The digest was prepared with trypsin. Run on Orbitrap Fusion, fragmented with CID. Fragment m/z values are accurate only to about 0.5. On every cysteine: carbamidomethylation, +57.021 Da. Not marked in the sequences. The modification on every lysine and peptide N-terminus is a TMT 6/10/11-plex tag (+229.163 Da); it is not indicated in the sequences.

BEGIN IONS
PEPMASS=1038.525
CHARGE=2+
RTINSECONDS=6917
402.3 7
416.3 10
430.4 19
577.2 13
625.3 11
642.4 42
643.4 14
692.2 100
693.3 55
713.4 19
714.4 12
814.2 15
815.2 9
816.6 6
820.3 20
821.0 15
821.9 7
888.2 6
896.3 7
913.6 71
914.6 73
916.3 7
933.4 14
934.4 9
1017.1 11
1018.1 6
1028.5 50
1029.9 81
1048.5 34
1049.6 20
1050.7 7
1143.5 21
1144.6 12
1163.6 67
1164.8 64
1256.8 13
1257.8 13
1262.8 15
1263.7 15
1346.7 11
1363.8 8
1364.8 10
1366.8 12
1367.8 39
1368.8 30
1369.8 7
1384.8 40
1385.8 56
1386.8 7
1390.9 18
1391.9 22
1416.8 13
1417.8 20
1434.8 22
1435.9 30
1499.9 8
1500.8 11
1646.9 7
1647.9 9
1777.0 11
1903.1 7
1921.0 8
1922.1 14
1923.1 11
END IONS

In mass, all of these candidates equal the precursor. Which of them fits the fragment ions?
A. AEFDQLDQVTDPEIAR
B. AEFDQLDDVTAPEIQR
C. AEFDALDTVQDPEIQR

Best fit: B

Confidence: 99%
Assigned peaks: 416.3 [y3]; 642.4 [y5]; 713.4 [y6]; 814.2 [y7]; 913.6 [y8]; 1028.5 [y9]; 1143.5 [y10]; 1256.8 [y11]; 1384.8 [y12]; 1499.9 [y13]; 1646.9 [y14]; 430.4 [b2]; 577.2 [b3]; 692.2 [b4]; 820.3 [b5]; 933.4 [b6]; 1048.5 [b7]; 1163.6 [b8]; 1262.8 [b9]; 1363.8 [b10]; 1434.8 [b11]; 625.3 [y5-NH3]; 1366.8 [y12-H2O]; 916.3 [b6-NH3]; 1346.7 [b10-NH3]; 1416.8 [b11-H2O]; 1417.8 [b11-NH3]; 402.3 [a2]; 1029.9 [prec-H2O^2+]; 643.4 [y5 isotope]; 693.3 [b4 isotope]; 815.2 [y7 isotope]; 934.4 [b6 isotope]; 1049.6 [b7 isotope]; 1144.6 [y10 isotope]; 1263.7 [b9 isotope]